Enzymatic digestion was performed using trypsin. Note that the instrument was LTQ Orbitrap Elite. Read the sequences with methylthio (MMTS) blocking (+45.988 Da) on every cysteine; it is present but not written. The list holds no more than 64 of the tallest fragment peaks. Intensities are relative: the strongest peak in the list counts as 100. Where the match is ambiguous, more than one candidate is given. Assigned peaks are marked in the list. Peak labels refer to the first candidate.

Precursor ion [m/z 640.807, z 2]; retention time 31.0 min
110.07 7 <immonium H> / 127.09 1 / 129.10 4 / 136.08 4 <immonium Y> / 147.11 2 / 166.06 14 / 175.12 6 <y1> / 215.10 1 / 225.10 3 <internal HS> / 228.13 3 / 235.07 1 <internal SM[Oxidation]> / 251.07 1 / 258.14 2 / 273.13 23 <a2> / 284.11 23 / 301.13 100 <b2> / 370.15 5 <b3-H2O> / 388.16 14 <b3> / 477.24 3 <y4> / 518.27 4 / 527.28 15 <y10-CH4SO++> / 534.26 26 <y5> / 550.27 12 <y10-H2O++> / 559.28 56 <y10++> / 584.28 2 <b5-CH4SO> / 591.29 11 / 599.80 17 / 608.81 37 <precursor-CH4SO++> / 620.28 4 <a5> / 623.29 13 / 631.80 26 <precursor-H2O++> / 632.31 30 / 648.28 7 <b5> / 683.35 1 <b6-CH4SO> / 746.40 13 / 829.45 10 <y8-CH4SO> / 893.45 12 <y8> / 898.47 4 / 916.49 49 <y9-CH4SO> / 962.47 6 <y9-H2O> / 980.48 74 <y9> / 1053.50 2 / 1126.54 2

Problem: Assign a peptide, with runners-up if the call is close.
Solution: YHSM[Oxidation]IVGSSQR 0.99